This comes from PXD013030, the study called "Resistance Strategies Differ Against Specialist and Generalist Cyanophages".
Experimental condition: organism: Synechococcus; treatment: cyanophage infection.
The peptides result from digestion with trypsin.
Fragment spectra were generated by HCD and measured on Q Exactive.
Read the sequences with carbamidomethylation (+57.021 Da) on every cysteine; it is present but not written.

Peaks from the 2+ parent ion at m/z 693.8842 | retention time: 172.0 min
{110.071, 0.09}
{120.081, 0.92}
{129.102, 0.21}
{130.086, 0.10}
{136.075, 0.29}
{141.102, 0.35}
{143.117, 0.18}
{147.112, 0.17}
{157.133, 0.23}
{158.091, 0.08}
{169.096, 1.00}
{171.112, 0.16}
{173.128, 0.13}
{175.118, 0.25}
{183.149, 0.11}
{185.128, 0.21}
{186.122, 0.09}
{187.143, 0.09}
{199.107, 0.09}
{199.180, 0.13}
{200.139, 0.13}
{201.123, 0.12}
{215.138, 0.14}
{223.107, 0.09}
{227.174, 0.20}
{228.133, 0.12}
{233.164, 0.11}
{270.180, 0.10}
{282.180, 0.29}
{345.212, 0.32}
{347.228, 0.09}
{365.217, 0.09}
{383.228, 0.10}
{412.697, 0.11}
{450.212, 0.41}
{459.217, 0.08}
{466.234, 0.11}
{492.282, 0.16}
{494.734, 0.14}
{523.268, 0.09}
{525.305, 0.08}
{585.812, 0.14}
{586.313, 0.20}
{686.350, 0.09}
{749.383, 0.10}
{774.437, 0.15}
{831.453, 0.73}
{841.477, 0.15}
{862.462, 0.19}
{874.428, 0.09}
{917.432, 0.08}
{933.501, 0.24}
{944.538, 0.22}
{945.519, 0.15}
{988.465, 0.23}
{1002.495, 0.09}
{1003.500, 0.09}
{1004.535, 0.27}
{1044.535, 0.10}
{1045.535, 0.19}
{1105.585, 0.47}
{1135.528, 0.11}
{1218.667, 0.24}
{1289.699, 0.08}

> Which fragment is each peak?
120.081 -> Imm-F; 129.102 -> y1-H2O; 130.086 -> y1-NH3; 141.102 -> a2; 147.112 -> y1; 157.133 -> int. AI-CO; 169.096 -> b2; 171.112 -> int. PT-CO; 185.128 -> int. AI; 187.143 -> int. IT-CO; 199.107 -> int. PT; 215.138 -> int. IT; 282.180 -> b3; 345.212 -> y3; 365.217 -> b4-H2O; 383.228 -> b4; 492.282 -> y4; 525.305 -> b6; 749.383 -> y6; 862.462 -> y7; 933.501 -> y8; 1004.535 -> y9; 1105.585 -> y10; 1218.667 -> y11; 1289.699 -> y12

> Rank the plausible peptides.
PAITAALQEFPTK, 99%

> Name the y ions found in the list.
y1, y3, y4, y6, y7, y8, y9, y10, y11 and y12.

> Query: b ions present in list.
b2, b3, b4 and b6.

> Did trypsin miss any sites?
No site was missed.

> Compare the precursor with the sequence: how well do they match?
Calculation gives m/z 693.8850, hence an error of -1.2 ppm.